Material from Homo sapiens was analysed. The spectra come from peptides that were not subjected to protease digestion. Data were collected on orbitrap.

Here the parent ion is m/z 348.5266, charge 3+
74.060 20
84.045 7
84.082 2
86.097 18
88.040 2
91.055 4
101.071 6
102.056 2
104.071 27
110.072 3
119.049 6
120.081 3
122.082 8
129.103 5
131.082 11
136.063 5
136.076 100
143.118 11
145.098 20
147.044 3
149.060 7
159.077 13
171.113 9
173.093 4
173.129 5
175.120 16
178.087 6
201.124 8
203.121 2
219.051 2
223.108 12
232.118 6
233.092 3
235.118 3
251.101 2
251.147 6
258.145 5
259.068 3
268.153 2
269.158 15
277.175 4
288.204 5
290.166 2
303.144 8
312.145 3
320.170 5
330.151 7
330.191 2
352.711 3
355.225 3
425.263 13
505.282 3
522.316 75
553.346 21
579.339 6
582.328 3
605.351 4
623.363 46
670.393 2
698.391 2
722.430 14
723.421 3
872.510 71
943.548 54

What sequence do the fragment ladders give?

The uncharged mass of the precursor at m/z 348.5266 (3+) is 1042.558 Da.

Reading the y ions from the C-terminus, with water plus a proton (19.018) as the start:
y1 175.120: +156.102 = R
y2 288.204: +113.084 = L/I
y3 425.263: +137.059 = H
y4 522.316: +97.053 = P
y5 623.363: +101.047 = T
y6 722.430: +99.067 = V
Gap from the last y ion to MH+: 321.14 = residues left unassigned

That gives (321.14 Da)VTPHLR; these steps do not settle the rest. Leu and Ile weigh the same, so both are written L.

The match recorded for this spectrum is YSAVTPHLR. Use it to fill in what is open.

The gap of 321.14 is YSA, calculated 321.132.
Its calculated mass is 1042.556 Da, and the precursor gives 1042.558.

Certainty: very high
Fragment annotation: 74.06 (imm T), 86.10 (imm L/I), 110.07 (imm H), 131.08 (int(SA-CO)), 136.08 (imm Y), 143.12 (int(AV-CO)), 159.08 (int(SA)), 171.11 (int(AV)), 173.13 (int(VT-CO)), 175.12 (y1), 201.12 (int(VT)), 223.11 (a2), 233.09 (b2-H2O), 235.12 (int(PH)), 251.10 (b2), 258.15 (int(SAV)), 288.20 (y2), 352.71 (y6-H2O 2+), 425.26 (y3), 505.28 (y4-NH3), 522.32 (y4), 605.35 (y5-H2O), 623.36 (y5), 722.43 (y6)